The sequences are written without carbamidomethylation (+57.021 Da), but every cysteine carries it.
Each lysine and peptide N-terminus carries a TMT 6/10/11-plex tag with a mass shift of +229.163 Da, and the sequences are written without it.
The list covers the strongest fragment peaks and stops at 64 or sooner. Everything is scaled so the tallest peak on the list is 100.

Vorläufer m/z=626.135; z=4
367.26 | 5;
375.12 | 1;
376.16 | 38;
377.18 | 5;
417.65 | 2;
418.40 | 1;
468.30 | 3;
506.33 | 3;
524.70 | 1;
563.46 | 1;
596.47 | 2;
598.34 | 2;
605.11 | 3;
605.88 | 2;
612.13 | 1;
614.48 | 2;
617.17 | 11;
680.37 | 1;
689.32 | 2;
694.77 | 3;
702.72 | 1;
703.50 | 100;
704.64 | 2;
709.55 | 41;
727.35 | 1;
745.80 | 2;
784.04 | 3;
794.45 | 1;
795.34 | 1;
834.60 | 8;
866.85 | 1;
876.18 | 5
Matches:
1. AILEQQVLAEELTTKK (99%)
Modified residues: only the fixed ones
Molecular formula: C104[13C]12H200N23[15N]3O33
Theoretical neutral mass: 2500.5085 Da
Bond coverage: 5 of 15
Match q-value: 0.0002
Observed mass: 2500.511 Da
Stretches of unproven order: A1-L8, A9-L12
Peak assignments:
ion	m/z
y1	376.16
y2 2+	367.26
y3 2+	417.65
y4 2+	468.30
y8 2+	689.32
b12 2+	784.04
b14-H2O 2+	876.18
y3 or b13 2+	834.60
y1 13C	377.18

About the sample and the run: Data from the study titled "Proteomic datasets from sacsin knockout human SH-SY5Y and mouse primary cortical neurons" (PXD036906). Sample organism: Mus musculus. The digestion used trypsin. Dissociation method: CID. Low-resolution MS/MS; allow 0.5 m/z on fragment masses.